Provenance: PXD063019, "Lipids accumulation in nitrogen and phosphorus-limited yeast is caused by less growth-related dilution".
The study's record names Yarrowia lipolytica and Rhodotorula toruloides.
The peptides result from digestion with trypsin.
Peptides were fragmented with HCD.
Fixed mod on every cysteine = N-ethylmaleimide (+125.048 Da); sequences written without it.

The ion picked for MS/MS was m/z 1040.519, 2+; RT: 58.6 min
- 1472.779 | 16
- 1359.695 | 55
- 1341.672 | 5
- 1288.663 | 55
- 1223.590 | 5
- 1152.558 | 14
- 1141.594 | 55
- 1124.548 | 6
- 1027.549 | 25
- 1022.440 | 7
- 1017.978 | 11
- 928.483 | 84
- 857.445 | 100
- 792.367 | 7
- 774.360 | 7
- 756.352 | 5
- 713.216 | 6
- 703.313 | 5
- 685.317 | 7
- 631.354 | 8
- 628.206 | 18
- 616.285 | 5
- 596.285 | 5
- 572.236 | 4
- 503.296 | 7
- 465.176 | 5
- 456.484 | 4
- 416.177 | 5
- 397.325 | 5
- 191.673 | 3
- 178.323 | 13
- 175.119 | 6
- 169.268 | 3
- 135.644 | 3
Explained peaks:
175.119: y1
503.296: y4
631.354: y5
857.445: y7
928.483: y8
1027.549: y9
1141.594: y10
1288.663: y11
1359.695: y12
1472.779: y13
792.367: b9
1152.558: b12
1223.590: b13
1341.672: y12-H2O
416.177: b5-H2O
774.360: b9-H2O
ID: ASTSSSSLAFNVAPEQSQLR - 99%
Modifications: none
Molecular formula: C87H142N26O33
Theoretical neutral mass: 2079.0233 Da
Intensity explained: 80%
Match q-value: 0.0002
Protein match: BY PROTMAP: gi|472582832|gb|EMS20503.1| MADS-box transcription factor [Rhodosporidium toruloides NP11] gi|647402089|emb|CDR48397.1| RHTO0S17e02762g1_1 [Rhodosporidium toruloides] (FGENESH: predicted gene_13.38, A0A0K3CNT5)
Species: Rhodotorula toruloides
Neutral mass: 2079.023 Da
Residues the ladder does not order: A1-S7, P14-E15, S17-L19